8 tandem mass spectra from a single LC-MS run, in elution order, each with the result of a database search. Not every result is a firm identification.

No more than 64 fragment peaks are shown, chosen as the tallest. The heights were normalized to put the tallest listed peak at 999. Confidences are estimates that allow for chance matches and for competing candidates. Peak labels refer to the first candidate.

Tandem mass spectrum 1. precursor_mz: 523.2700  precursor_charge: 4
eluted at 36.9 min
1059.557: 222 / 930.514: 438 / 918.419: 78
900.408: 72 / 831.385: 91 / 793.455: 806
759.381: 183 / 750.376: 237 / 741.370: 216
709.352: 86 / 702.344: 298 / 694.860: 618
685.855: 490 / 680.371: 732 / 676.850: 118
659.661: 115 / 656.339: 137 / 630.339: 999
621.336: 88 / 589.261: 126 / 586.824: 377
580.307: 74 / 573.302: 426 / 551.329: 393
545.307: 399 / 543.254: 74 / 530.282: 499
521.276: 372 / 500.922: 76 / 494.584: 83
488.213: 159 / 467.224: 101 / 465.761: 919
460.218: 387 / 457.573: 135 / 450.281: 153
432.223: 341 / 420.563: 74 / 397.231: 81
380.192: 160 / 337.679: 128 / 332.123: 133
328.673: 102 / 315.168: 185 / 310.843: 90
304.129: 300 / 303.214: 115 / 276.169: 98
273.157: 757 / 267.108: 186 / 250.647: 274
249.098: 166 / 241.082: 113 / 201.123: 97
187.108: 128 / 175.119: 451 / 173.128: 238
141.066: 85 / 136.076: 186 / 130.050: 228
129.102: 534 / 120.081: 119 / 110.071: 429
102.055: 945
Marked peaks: 175.119 [y1 +R], 303.214 [y2 +K], 450.281 [y3 +F], 551.329 [y4 +T], 276.169 [y4²⁺], 680.371 [y5 +E], 793.455 [y6 +L], 397.231 [y6²⁺], 930.514 [y7 +H], 465.761 [y7²⁺], 310.843 [y7³⁺], 1059.557 [y8 +E], 530.282 [y8²⁺], 586.824 [y9²⁺ +L], 630.339 [y10²⁺ +S], 420.563 [y10³⁺], 694.860 [y11²⁺ +E], 759.381 [y12²⁺ +E], 659.661 [y16³⁺], 573.302 [b5], 702.344 [b6 +E], 831.385 [b7 +E], 918.419 [b8 +S], 521.276 [y8-H2O²⁺], 621.336 [y10-H2O²⁺], 685.855 [y11-H2O²⁺], 750.376 [y12-H2O²⁺], 900.408 [b8-H2O], 545.307 [a5], 173.128 [SL-CO internal], 201.123 [SL internal], 249.098 [EH-H2O internal], 267.108 [EH internal], 332.123 [N(-nh3)AY internal], 380.192 [LEH internal], 460.218 [KN(-nh3)AY internal], 467.224 [SLEH internal], 102.055 [immonium E], 110.071 [immonium H], 120.081 [immonium F], 136.076 [immonium Y]
Assignment: LKN(-nh3)AYEESLEHLETFKR
Conf.: 70%
Alternative assignments: other [30%]

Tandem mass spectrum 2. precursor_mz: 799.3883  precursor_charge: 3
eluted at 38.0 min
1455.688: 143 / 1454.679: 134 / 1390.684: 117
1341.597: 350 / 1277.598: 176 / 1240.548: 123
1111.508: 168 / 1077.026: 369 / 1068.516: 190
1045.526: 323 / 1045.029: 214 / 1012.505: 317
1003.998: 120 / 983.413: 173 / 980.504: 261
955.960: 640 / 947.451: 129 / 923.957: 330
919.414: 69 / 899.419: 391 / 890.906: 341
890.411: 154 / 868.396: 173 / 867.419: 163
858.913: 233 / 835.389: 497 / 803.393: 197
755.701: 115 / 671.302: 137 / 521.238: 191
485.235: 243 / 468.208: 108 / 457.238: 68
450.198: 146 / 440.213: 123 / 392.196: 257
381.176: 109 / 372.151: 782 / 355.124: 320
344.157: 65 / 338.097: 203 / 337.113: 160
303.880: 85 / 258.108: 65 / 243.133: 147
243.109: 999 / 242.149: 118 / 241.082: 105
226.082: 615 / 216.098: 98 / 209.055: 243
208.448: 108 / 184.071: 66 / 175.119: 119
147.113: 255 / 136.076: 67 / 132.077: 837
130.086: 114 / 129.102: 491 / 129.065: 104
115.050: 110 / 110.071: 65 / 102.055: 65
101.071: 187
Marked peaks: 147.113 [y1 +K], 392.196 [y3 +NM], 521.238 [y4 +E], 868.396 [y7 +SM(ox)I], 983.413 [y8 +D], 1111.508 [y9 +K], 1240.548 [y10 +E], 1341.597 [y11 +T], 671.302 [y11²⁺], 1454.679 [y12 +L], 835.389 [y14²⁺ +SQ], 899.419 [y15²⁺ +Q], 955.960 [y16²⁺ +L], 1012.505 [y17²⁺ +L], 1077.026 [y18²⁺ +E], 243.109 [b2 +NQ], 372.151 [b3 +E], 485.235 [b4 +L], 129.102 [y1-H2O], 130.086 [y1-NH3], 919.414 [y8-CH4SO], 1277.598 [y11-CH4SO], 1390.684 [y12-CH4SO], 803.393 [y14-CH4SO²⁺], 867.419 [y15-CH4SO²⁺], 890.411 [y15-H2O²⁺], 890.906 [y15-NH3²⁺], 923.957 [y16-CH4SO²⁺], 947.451 [y16-NH3²⁺], 980.504 [y17-CH4SO²⁺], 1003.998 [y17-NH3²⁺], 1045.029 [y18-CH4SO²⁺], 1068.516 [y18-NH3²⁺], 226.082 [b2-NH3], 355.124 [b3-NH3], 468.208 [b4-NH3], 344.157 [a3], 457.238 [a4], 216.098 [QS internal], 242.149 [LQ internal], 243.133 [EL internal], 258.108 [QE internal], 101.071 [immonium Q], 102.055 [immonium E], 1045.526 [y18-CH4SO²⁺ iso1], 1455.688 [y12 iso1]
Assignment: NQELLQSQLTEKDSM(ox)IENMK with an M+1 precursor
Conf.: 99%
Alternative assignments: nothing close
Elemental formula: C98H167N27O38S2
Intensity explained: 79%
Source protein: General vesicular transport factor p115 (USO1, O60763)

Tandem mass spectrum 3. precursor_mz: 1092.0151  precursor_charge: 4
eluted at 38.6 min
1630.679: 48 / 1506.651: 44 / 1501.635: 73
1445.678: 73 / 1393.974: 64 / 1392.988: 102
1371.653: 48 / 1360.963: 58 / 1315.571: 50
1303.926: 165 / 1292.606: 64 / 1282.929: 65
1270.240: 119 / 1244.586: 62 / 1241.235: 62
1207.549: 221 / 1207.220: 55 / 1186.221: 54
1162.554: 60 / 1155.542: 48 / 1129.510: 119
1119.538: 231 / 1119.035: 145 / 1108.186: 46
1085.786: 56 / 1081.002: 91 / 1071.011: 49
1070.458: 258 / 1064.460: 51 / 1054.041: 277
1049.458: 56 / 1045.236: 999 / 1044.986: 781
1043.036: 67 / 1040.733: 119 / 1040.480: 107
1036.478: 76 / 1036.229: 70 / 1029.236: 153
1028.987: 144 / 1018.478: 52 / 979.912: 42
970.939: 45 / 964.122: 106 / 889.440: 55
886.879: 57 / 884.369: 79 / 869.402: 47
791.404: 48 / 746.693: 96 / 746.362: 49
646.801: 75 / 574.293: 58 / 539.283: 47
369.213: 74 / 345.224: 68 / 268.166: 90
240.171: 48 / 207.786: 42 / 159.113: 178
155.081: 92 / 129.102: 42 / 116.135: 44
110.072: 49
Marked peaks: 345.224 [y3 +VAR], 574.293 [y5 +ND], 889.440 [y8 +SLD], 1018.478 [y9 +E], 1155.542 [y10 +H], 1292.606 [y11 +H], 646.801 [y11²⁺], 1119.035 [y20²⁺], 746.362 [y20³⁺], 1162.554 [y21²⁺ +S], 159.113 [a2], 110.072 [immonium H], 746.693 [y20³⁺ iso1], 1119.538 [y20²⁺ iso1]
Assignment: SVP(ox)GITSTPHPMDHPSAFYSPPHNGLLTDHHESLDNDVAR with an M+3 precursor
Conf.: 25%
Alternative assignments: SVPGITSTPHPM(ox)DHPSAFYSPPHNGLLTDHHESLDNDVAR with an M+3 precursor [25%]; other [50%]

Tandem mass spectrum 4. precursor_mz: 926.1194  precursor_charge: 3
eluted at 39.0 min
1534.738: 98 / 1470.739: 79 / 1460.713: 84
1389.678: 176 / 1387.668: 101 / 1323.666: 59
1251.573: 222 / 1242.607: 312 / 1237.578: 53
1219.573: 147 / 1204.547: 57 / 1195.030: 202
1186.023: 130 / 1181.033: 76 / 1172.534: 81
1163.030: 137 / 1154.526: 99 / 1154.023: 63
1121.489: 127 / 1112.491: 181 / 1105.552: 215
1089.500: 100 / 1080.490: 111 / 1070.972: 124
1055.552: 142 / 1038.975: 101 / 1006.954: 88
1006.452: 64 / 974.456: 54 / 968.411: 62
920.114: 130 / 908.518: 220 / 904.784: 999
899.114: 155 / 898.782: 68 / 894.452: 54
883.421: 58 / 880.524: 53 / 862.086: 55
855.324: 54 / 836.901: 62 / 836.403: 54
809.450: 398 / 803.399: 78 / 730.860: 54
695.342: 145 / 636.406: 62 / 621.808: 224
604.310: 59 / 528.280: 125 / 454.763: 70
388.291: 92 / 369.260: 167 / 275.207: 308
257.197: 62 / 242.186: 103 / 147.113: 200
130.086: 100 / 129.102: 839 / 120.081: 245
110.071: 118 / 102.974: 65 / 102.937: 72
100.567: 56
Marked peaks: 147.113 [y1 +K], 275.207 [y2 +K], 388.291 [y3 +L], 636.406 [y5 +TF], 1105.552 [y9], 1242.607 [y10 +H], 621.808 [y10²⁺], 1389.678 [y11 +F], 695.342 [y11²⁺], 1460.713 [y12 +A], 730.860 [y12²⁺], 1204.547 [y20²⁺], 369.260 [b3 +LVR], 809.450 [b7], 908.518 [b8 +V], 454.763 [b8²⁺], 1055.552 [b9 +M(ox)], 528.280 [b9²⁺], 1387.668 [b12 +C(cam)TA], 1534.738 [b13 +F], 836.403 [b14²⁺ +H], 1006.452 [b17²⁺ +D(-h2o)NE], 1070.972 [b18²⁺ +E], 1121.489 [b19²⁺ +T], 1195.030 [b20²⁺ +F], 1251.573 [b21²⁺ +L], 129.102 [y1-H2O], 130.086 [y1-NH3], 257.197 [y2-H2O], 1323.666 [b12-CH4SO], 1470.739 [b13-CH4SO], 1112.491 [b19-H2O²⁺], 1186.023 [b20-H2O²⁺], 880.524 [a8], 904.784 [precursor-CH4SO³⁺], 920.114 [precursor-H2O³⁺], 242.186 [LK internal], 110.071 [immonium H], 120.081 [immonium F], 836.901 [b14²⁺ iso1], 1006.954 [b17²⁺ iso1]
Assignment: LVRPEVDVM(ox)C(cam)TAFHD(-h2o)NEETFLKK
Conf.: 75%
Alternative assignments: LVRPEVDVM(ox)C(cam)TAFHDNE(-h2o)ETFLKK [10%]; other [15%]
Source protein: Albumin (ALB, P02768)

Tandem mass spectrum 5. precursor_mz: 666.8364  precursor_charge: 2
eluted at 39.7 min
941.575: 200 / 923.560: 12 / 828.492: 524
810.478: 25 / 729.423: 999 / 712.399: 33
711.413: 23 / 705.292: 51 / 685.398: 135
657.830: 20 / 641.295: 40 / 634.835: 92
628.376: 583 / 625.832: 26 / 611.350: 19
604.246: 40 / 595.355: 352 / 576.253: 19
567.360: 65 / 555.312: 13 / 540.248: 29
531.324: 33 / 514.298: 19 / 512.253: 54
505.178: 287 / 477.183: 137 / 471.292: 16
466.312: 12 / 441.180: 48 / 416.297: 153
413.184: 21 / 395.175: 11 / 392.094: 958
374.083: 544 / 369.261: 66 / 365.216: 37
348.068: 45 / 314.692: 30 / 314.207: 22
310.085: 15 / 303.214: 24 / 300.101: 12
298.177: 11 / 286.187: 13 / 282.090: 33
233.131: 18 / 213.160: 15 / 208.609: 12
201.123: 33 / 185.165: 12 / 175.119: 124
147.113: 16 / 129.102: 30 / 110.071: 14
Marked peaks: 175.119 [y1 +R], 303.214 [y2 +K], 416.297 [y3 +L], 531.324 [y4 +D], 628.376 [y5 +P], 314.692 [y5²⁺], 729.423 [y6 +T], 365.216 [y6²⁺], 828.492 [y7 +V], 941.575 [y8 +L], 471.292 [y8²⁺], 392.094 [b3 +C(pyrocam)TM(ox)], 505.178 [b4 +L], 604.246 [b5 +V], 705.292 [b6 +T], 286.187 [y2-NH3], 514.298 [y4-NH3], 611.350 [y5-NH3], 711.413 [y6-H2O], 712.399 [y6-NH3], 810.478 [y7-H2O], 923.560 [y8-H2O], 374.083 [b3-H2O], 441.180 [b4-CH4SO], 540.248 [b5-CH4SO], 641.295 [b6-CH4SO], 477.183 [a4], 576.253 [a5], 634.835 [precursor-CH4SO²⁺], 657.830 [precursor-H2O²⁺], 185.165 [LV-CO internal], 201.123 [VT internal], 213.160 [LV internal], 298.177 [VTP internal], 314.207 [LVT internal]
Assignment: C(pyrocam)TM(ox)LVTPDLKR
Conf.: 75%
Alternative assignments: other [25%]

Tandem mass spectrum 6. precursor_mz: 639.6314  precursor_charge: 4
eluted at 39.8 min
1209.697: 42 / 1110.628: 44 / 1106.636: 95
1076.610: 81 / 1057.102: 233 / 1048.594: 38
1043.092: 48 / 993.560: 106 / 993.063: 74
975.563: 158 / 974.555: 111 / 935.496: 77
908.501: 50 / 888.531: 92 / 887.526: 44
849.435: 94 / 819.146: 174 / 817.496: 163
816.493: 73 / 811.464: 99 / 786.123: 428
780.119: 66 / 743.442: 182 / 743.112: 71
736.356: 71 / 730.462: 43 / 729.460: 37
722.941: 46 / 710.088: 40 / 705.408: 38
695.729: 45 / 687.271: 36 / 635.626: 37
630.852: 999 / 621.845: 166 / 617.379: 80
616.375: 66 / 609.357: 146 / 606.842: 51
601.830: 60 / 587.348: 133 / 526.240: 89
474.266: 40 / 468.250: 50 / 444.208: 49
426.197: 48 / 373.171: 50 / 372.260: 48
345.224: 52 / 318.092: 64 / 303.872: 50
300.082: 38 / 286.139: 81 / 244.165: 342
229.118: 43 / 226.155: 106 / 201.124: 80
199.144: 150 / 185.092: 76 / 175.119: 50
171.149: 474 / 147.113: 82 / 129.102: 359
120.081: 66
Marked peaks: 147.113 [y1 +K], 244.165 [y2 +P], 372.260 [y3 +K], 609.357 [y10²⁺], 722.941 [y12²⁺ +VK], 710.088 [y17³⁺], 743.112 [y18³⁺ +V], 786.123 [y19³⁺ +E], 819.146 [y20³⁺ +V], 199.144 [b2 +VV], 811.464 [b7], 1110.628 [b9 +WL], 1209.697 [b10 +V], 129.102 [y1-H2O], 226.155 [y2-H2O], 171.149 [a2], 743.442 [y18³⁺ iso1]
Assignment: VVEVIRDWLVKPIRDQHVKPK with an M+1 precursor
Conf.: 99%
Alternative assignments: nothing close
Elemental formula: C118H196N34O29
Intensity explained: 39%
Source protein: Titin (TTN, Q8WZ42)

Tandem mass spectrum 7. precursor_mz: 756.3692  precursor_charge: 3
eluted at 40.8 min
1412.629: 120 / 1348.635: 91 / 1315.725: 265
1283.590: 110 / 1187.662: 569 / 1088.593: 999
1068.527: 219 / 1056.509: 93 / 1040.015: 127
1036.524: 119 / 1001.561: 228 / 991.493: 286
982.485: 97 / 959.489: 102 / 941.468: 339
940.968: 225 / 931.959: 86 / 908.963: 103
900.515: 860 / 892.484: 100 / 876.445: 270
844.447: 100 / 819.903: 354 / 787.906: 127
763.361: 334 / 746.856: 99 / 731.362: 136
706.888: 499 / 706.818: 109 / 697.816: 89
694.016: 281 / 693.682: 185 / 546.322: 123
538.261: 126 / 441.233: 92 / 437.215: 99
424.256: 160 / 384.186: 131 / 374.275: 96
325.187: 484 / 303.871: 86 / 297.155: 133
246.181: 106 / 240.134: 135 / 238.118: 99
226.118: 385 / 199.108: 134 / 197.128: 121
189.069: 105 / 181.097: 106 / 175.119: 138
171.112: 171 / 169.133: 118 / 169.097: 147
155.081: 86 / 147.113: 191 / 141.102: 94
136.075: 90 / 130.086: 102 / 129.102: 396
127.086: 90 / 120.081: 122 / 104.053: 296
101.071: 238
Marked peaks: 147.113 [y1 +K], 246.181 [y2 +V], 374.275 [y3 +K], 546.322 [y5 +GD], 892.484 [y7 +W(diox)K], 1283.590 [y10 +M(ox)ED], 1412.629 [y11 +E], 706.818 [y11²⁺], 763.361 [y12²⁺ +I], 819.903 [y13²⁺ +L], 876.445 [y14²⁺ +L], 940.968 [y15²⁺ +E], 991.493 [y16²⁺ +T], 1040.015 [y17²⁺ +P], 693.682 [y17³⁺], 1068.527 [y18²⁺ +G], 189.069 [b2 +MG], 129.102 [y1-H2O], 130.086 [y1-NH3], 1348.635 [y11-CH4SO], 697.816 [y11-H2O²⁺], 731.362 [y12-CH4SO²⁺], 787.906 [y13-CH4SO²⁺], 844.447 [y14-CH4SO²⁺], 908.963 [y15-CH4SO²⁺], 931.959 [y15-H2O²⁺], 959.489 [y16-CH4SO²⁺], 982.485 [y16-H2O²⁺], 1036.524 [y18-CH4SO²⁺], 441.233 [PTEL internal], 104.053 [immonium M], 694.016 [y17³⁺ iso1], 941.468 [y15²⁺ iso1]
Assignment: MGPTELLIEM(ox)EDW(diox)KGDKVK
Conf.: 85%
Alternative assignments: other [15%]
Elemental formula: C98H159N23O34S2
Intensity explained: 44%
Source protein: Fibrinogen beta chain (FGB, P02675)

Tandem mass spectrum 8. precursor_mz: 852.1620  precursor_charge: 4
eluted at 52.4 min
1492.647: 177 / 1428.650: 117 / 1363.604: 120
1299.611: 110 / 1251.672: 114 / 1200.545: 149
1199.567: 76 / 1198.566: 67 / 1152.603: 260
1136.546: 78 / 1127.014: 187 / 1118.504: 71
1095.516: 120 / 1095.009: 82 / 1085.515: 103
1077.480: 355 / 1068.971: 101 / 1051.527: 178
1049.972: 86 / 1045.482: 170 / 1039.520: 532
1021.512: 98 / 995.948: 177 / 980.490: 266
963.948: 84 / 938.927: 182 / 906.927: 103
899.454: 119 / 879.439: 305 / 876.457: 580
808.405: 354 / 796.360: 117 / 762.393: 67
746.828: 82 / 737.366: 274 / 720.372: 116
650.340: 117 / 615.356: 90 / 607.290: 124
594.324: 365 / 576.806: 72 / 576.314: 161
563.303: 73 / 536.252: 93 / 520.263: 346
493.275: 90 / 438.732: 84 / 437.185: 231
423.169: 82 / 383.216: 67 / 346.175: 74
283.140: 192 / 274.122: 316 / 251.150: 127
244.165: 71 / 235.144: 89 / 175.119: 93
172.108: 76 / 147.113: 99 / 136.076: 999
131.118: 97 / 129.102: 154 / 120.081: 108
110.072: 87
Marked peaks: 175.119 [y1 +R], 615.356 [y5], 762.393 [y6 +M(ox)], 899.454 [y7 +H], 1085.515 [y9 +AD], 1200.545 [y10 +D], 1363.604 [y11 +Y], 1492.647 [y12 +E], 746.828 [y12²⁺], 796.360 [y13²⁺ +V], 938.927 [y16²⁺ +GDL], 995.948 [y17²⁺ +N], 1077.480 [y18²⁺ +Y], 1127.014 [y19²⁺ +V], 251.150 [b2 +HL], 493.275 [b4 +LE], 594.324 [b5 +T], 876.457 [b8 +PGQ], 438.732 [b8²⁺], 1039.520 [b9 +Y], 520.263 [b9²⁺], 1152.603 [b10 +L], 576.806 [b10²⁺], 1251.672 [b11 +V], 1021.512 [b18²⁺], 1136.546 [y10-CH4SO], 1299.611 [y11-CH4SO], 1428.650 [y12-CH4SO], 906.927 [y16-CH4SO²⁺], 963.948 [y17-CH4SO²⁺], 1045.482 [y18-CH4SO²⁺], 1068.971 [y18-NH3²⁺], 1095.009 [y19-CH4SO²⁺], 1118.504 [y19-NH3²⁺], 576.314 [b5-H2O], 283.140 [PGQ internal], 110.072 [immonium H], 136.076 [immonium Y], 1095.516 [y19-CH4SO²⁺ iso1]
Assignment: HLLETPGQYLVYNGDLVEYDADHM(ox)AQLQR with an M+1 precursor
Conf.: 99%
Alternative assignments: nothing close
Elemental formula: C150H226N40O49S
Intensity explained: 67%
Source protein: Exocyst complex component 8 (EXOC8, Q8IYI6)

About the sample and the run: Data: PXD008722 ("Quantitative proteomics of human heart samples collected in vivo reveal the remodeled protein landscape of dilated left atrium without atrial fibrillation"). Biological source: Homo sapiens. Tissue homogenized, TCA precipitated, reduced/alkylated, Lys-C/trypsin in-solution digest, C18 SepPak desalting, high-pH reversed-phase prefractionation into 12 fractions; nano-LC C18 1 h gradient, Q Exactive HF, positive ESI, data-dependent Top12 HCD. Sample details: material: right atrium biopsy; clinical group: mitral valve regurgitation; fraction: 8. Proteins were subjected to digestion with trypsin. MS/MS fragmentation: HCD.